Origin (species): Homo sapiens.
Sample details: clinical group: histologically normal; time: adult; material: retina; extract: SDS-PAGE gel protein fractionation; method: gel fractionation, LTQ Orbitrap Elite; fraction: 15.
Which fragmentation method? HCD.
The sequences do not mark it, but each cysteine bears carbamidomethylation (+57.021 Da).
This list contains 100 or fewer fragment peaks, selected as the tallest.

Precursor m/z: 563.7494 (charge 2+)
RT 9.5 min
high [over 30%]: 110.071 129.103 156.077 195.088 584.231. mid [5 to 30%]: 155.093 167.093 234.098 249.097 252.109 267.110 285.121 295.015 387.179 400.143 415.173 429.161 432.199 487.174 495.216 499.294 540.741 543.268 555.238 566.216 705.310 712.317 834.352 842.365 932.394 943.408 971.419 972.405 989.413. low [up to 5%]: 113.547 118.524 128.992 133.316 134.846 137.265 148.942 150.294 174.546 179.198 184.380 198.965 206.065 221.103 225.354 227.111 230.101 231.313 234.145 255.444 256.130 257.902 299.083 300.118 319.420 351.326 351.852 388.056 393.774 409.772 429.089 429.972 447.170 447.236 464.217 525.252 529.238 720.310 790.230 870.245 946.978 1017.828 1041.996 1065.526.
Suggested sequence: HGGYKPSDEH
Est. probability: 99%
Explained intensity: 69%
Cleavages seen: 9 of 9
From protein: Creatine kinase B-type (CKB, P12277)
Location: 97-106
Taxon: Homo sapiens
Precursor neutral mass: 1125.484 Da
Residues the ladder does not order: none
What each peak is:
110.07: imm(H)
156.08: y1+
167.09: a2+
195.09: b2+
234.10: b3-H2O+
252.11: b3+
267.11: y2-H2O+
285.12: y2+
300.12: internal-PSD
387.18: a4+
400.14: y3+
415.17: b4+
429.16: internal-PSDE
487.17: y4+
495.22: y9++
525.25: b5-H2O+
543.27: b5+
555.24: precursor-NH3++
566.22: y5-H2O+
584.23: y5+
712.32: y6+
842.37: b8+
932.39: y8+
971.42: b9+
972.41: y9-NH3+
989.41: y9+